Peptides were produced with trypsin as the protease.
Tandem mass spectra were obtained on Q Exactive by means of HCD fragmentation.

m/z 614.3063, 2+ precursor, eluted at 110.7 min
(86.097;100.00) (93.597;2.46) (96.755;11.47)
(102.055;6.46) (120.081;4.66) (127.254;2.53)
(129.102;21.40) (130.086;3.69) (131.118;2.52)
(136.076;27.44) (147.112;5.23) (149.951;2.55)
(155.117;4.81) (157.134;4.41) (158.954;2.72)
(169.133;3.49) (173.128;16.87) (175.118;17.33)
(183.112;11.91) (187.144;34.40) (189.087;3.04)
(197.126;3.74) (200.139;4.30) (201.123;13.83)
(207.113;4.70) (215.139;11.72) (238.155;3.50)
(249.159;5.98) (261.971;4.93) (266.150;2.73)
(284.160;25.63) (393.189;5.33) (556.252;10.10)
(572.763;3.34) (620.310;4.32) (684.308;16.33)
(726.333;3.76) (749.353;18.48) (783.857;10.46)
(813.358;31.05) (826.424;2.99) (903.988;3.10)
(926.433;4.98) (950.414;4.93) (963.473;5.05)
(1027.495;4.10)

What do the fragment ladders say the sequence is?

Charge 2+ and m/z 614.3063 put the neutral mass of the precursor at 1226.598 Da.

Beginning at water plus a proton (19.018), read the y ions from the C-terminus:
y1 175.118: +156.100 = R
y3 393.189: +218.071 = possibly A + M(+15.99), or M + S
y4 556.252: +163.063 = Y
y5 684.308: +128.056 = Q
y6 813.358: +129.050 = E
y7 926.433: +113.075 = L/I
y8 1027.495: +101.062 = T
Last y ion to whole peptide (MH+): 200.11 = possibly L/I + S, or T + V

Sequence with mass gaps: [200.11 Da]TLEQY[218.071 Da]R. L stands for leucine or isoleucine, which have the same mass.

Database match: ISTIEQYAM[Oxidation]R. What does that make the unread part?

200.11 Da is IS, whose residues add up to 200.116.
218.071 Da is AM[Oxidation], whose residues add up to 218.073.
Its calculated mass is 1226.597 Da, and the precursor gives 1226.598.

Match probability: 99%
Peaks accounted for: 175.118 y1, 393.189 y3, 556.252 y4, 684.308 y5, 813.358 y6, 926.433 y7, 1027.495 y8, 201.123 b2, 620.310 y5-CH4SO, 749.353 y6-CH4SO, 183.112 b2-H2O, 284.160 b3-H2O, 173.128 a2, 187.144 internal-TI-CO, 189.087 internal-ST, 197.126 internal-TI-H2O, 215.139 internal-TI, 86.097 imm. L/I, 102.055 imm. E, 136.076 imm. Y